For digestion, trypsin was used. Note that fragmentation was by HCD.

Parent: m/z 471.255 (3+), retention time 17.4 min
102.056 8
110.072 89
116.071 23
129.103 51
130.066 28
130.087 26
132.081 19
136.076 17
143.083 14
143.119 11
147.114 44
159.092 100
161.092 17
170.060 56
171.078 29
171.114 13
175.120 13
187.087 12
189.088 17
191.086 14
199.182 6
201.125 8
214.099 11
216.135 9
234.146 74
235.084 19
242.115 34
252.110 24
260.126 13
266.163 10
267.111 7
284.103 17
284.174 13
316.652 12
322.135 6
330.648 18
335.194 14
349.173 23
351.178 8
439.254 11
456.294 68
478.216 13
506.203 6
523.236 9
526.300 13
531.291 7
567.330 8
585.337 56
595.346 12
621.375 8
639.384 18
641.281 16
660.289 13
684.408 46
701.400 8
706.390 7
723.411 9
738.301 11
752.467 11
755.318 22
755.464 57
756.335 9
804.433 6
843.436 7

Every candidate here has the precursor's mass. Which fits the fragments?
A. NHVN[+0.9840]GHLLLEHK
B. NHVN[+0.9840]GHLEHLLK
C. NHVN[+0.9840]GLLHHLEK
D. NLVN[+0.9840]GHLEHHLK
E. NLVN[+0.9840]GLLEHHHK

Answer: A

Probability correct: 0.95
Ion assignments: 147.114 is y1, 284.174 is y2, 526.300 is y4, 639.384 is y5, 752.467 is y6, 531.291 is y9++, 252.110 is b2, 351.178 is b3, 523.236 is b5, 660.289 is b6, 330.648 is b6++, 129.103 is y1-H2O, 130.087 is y1-NH3, 266.163 is y2-H2O, 621.375 is y5-H2O, 235.084 is b2-NH3, 506.203 is b5-NH3, 322.135 is b6-NH3++, 756.335 is b7-NH3, 102.056 is imm(E), 110.072 is imm(H)